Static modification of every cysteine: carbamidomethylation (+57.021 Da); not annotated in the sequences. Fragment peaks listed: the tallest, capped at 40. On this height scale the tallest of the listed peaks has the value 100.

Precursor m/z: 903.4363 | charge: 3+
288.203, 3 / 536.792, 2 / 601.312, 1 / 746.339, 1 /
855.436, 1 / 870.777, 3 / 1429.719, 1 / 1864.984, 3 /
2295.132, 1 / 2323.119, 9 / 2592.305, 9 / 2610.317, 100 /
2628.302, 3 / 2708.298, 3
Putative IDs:
1. KLEMEDRPLS[+79.9663]VEEERELQELR [high]
Mods: phosphorylation on S10
Theoretical neutral mass: 2707.2888 Da
Precursor mass error: -0.6 ppm
Share of listed intensity explained: 19%
Bonds covered: 5 of 20
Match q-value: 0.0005
Observed mass: 2707.287 Da
Ion assignments: 288.203 (y2), 536.792 (y8^2), 601.312 (y9^2), 746.339 (b6), 870.777 (precursor-H3PO4^3), 1429.719 (y11), 1864.984 (y15-H3PO4), 2323.119 (b19-H3PO4), 2708.298 (precursor)

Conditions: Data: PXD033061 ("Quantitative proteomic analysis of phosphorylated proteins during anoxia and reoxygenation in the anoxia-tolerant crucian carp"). Source species: Carassius carassius. Peptides were generated by digestion with trypsin. Mass spectrometer used: Q Exactive.